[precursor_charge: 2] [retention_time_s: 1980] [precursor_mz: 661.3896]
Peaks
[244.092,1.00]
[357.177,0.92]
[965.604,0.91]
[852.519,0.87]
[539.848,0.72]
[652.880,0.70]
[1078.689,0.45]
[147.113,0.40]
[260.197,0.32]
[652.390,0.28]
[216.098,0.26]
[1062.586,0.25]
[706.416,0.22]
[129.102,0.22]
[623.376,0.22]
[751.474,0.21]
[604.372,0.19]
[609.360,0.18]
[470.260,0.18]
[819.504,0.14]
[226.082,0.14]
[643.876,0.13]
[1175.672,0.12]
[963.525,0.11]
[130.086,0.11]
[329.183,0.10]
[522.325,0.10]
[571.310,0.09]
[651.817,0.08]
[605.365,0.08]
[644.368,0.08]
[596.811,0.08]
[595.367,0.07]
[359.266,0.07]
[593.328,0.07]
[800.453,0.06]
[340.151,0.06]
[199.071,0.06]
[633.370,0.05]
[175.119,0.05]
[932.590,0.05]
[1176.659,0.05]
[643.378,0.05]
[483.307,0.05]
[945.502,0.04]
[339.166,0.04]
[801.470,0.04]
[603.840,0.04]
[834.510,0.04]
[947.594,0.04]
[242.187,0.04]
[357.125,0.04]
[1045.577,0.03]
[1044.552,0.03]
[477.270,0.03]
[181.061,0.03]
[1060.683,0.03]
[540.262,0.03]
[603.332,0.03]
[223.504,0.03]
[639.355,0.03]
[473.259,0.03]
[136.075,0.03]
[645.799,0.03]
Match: NELLTKTYVLK
Conf.: 99%
Modifications: none
Chemical formula: C61H104N14O18
Mass error: -0.5 ppm
Backbone bonds with an ion: 10 of 10
Observed mass: 1320.765 Da
Residues the ladder does not order: none
Ion assignments:
244.092,b2
357.177,b3
965.604,y8
852.519,y7
539.848,y9²⁺
652.880,precursor-NH3²⁺
1078.689,y9
147.113,y1
260.197,y2
652.390,precursor-H2O²⁺
216.098,a2
1062.586,b9
129.102,y1-H2O
623.376,y5
751.474,y6
604.372,y10²⁺
470.260,b4
226.082,b2-H2O
1175.672,b10
963.525,b8
130.086,y1-NH3
329.183,a3
522.325,y4
571.310,b5
605.365,y5-H2O
595.367,y10-H2O²⁺
359.266,y3
800.453,b7
340.151,b3-NH3
483.307,y8²⁺
945.502,b8-H2O
339.166,b3-H2O
834.510,y7-H2O
947.594,y8-H2O
242.187,y2-H2O
477.270,internal TYVL
1060.683,y9-H2O
473.259,b8-H2O²⁺
136.075,Imm-Y

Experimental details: Conditions of this sample: run type: standard. Fragmentation method: HCD. Material: synthetic peptides.